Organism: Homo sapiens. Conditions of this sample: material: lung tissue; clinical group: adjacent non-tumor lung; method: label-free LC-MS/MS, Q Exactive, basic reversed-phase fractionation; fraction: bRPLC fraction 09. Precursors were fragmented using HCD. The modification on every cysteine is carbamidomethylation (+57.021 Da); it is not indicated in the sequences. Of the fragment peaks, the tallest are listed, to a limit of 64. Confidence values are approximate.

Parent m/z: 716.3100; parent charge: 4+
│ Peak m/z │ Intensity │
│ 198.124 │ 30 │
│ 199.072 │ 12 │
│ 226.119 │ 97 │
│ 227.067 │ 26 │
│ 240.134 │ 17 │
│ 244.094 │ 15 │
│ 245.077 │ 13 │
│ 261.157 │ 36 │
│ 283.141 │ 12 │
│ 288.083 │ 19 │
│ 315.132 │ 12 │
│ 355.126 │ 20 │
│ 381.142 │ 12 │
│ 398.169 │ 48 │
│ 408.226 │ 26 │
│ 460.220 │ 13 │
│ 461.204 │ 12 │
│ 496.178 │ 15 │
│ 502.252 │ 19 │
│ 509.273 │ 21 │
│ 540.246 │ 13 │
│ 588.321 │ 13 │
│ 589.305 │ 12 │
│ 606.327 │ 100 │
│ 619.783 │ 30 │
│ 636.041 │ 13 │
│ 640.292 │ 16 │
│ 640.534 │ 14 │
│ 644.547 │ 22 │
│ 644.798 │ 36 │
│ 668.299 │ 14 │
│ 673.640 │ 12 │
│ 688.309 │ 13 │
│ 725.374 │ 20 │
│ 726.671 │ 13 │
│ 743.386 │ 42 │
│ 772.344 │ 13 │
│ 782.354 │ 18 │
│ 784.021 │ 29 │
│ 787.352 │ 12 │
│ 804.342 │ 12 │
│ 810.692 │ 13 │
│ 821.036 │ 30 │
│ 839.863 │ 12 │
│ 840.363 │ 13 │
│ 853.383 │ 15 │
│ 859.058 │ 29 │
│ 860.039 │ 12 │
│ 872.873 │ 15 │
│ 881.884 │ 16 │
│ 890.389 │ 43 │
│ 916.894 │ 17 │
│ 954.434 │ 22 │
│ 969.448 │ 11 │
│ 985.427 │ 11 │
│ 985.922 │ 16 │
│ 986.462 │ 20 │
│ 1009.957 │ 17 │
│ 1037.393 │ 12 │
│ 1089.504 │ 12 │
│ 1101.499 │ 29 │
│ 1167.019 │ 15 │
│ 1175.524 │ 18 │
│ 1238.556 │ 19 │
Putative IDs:
1) (carb)-EDPQGDAAQKTDTSHHDQDHPTFNK: 99%
PTMs: carbamylation on the N-terminus
Molecular formula: C117H172N38O47
Share of listed intensity explained: 72%
Bonds covered: 16 of 24
Species: Homo sapiens
Residues the ladder does not order: E1-D2, P3-Q4, G5-D6, A7-Q9, T13-S14, Q18-D19, N24-K25
Fragment ions:
198.124  int PQ-CO
226.119  int PQ
244.094  int DQ
261.157  y2
283.141  int PQG
288.083  b2
315.132  int GDAA
398.169  int DPQG
408.226  y3
460.220  int PTFN
496.178  int HDQD
509.273  y4
540.246  int PQGDAA
588.321  y5-H2O
589.305  y5-NH3
606.327  y5
619.783  y10++
644.547  y23++++
644.798  y23++++ isotope
688.309  y11++
725.374  y6-H2O
726.671  y19+++
743.386  y6
782.354  y13++
784.021  y21+++
839.863  y14++
840.363  y14++ isotope
859.058  y23+++
881.884  y15-NH3++
890.389  y15++
954.434  y16++
969.448  y8-NH3
986.462  y8
1009.957  y17-NH3++
1089.504  y19++
1101.499  y9
1167.019  y21-NH3++
1175.524  y21++
1238.556  y10